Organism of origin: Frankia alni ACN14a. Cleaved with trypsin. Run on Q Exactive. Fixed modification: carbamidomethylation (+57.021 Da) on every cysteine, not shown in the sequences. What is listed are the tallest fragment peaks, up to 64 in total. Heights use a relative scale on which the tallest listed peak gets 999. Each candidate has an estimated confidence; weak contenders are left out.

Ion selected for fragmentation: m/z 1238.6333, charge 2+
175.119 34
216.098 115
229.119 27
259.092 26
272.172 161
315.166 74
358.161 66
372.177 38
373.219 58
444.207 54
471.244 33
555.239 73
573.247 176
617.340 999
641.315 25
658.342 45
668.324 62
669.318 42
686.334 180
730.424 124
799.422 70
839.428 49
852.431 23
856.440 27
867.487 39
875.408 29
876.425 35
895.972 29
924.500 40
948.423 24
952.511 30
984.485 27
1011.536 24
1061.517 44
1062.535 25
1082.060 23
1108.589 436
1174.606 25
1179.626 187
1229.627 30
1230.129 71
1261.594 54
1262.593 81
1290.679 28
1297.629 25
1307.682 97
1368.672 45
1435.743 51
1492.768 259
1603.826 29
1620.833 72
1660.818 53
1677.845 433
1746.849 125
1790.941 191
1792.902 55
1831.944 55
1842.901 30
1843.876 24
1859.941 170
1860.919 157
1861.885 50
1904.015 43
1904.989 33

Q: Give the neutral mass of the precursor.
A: In daltons, 2475.252, from (m/z − 1.00728) × 2.

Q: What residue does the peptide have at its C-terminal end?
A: Residue: arginine (R).

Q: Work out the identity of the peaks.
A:
m/z 175.12: y1+ +R
m/z 272.17: y2+ +P
m/z 373.22: y3+ +T
m/z 617.34: y5+ +PF
m/z 730.42: y6+ +I
m/z 867.49: y7+ +H
m/z 924.50: y8+ +G
m/z 1011.54: y9+ +S
m/z 1108.59: y10+ +P
m/z 1179.63: y11+ +A
m/z 1307.68: y12+ +Q
m/z 1435.74: y13+ +Q
m/z 1492.77: y14+ +G
m/z 1620.83: y15+ +Q
m/z 1677.85: y16+ +G
m/z 839.43: y16++
m/z 1790.94: y17+ +I
m/z 895.97: y17++
m/z 1904.02: y18+ +I
m/z 952.51: y18++
m/z 216.10: b2+ +SQ
m/z 315.17: b3+ +V
m/z 444.21: b4+ +E
m/z 573.25: b5+ +E
m/z 686.33: b6+ +I
m/z 799.42: b7+ +I
m/z 856.44: b8+ +G
m/z 1297.63: b12+
m/z 1368.67: b13+ +A
m/z 1746.85: b17+
m/z 1859.94: b18+ +I
m/z 1660.82: y16-NH3+
m/z 555.24: b5-H2O+
m/z 668.32: b6-H2O+
m/z 1842.90: b18-NH3+
m/z 658.34: a6+
m/z 1229.63: parent-H2O++
m/z 1230.13: parent-NH3++
m/z 229.12: VE internal
m/z 259.09: EE internal
m/z 358.16: VEE internal
m/z 372.18: EEI internal
m/z 471.24: VEEI internal

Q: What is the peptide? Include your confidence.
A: SQVEEIIGQGQQAPSGHIPFTPR (secure)

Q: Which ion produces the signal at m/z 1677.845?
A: m/z 1677.845 is labelled y16+, which refers to the last 16 residues (GQGQQAPSGHIPFTPR), charge 1+.